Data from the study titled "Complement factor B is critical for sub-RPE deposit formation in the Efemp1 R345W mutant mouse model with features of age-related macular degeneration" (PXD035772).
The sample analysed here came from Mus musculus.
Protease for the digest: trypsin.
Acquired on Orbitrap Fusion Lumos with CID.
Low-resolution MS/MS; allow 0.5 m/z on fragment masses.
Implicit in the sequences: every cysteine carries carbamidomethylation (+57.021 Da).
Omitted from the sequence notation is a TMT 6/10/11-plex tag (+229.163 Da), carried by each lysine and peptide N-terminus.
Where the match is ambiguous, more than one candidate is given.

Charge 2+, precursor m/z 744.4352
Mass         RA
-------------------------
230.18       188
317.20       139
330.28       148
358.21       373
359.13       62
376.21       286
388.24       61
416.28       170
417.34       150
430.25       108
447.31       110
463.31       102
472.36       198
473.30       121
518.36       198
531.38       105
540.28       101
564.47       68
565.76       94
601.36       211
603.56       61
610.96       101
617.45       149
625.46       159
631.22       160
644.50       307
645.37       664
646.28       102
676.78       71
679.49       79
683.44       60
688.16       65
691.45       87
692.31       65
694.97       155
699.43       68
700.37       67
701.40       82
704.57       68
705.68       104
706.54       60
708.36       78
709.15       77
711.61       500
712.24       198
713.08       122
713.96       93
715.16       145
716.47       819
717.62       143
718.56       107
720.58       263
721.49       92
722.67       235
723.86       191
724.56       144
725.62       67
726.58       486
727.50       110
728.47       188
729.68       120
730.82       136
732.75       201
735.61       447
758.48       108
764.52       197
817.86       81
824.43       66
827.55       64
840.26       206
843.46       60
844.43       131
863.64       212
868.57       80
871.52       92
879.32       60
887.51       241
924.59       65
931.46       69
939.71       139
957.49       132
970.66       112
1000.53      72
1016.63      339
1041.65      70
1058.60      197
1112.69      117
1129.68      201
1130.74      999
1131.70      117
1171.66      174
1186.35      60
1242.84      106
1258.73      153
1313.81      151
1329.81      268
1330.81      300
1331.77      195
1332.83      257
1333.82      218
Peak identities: 472.36 -> y4; 601.36 -> y5; 844.43 -> y7; 957.49 -> y8; 1058.60 -> y9; 1171.66 -> y10; 317.20 -> b1; 430.25 -> b2; 531.38 -> b3; 644.50 -> b4; 758.48 -> b5; 887.51 -> b6; 1016.63 -> b7; 1129.68 -> b8; 1242.84 -> b9; 1313.81 -> b10; 827.55 -> y7-NH3; 1041.65 -> y9-NH3; 1112.69 -> b8-NH3; 735.61 -> parent-H2O++
Sequences that fit: {"SLTLNEEILAR": 0.99}
Modified residues: only the fixed ones
Elemental formula: C62[13C]4H115N16[15N]O21
Calculated mass: 1486.8558 Da
Share of listed intensity explained: 21%
Backbone bonds with an ion: 10 of 10
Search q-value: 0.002
Source protein: Calpain-2 catalytic subunit (Capn2, O08529)
Position in protein: 113-123
Taxon: Mus musculus
Residues the ladder does not order: none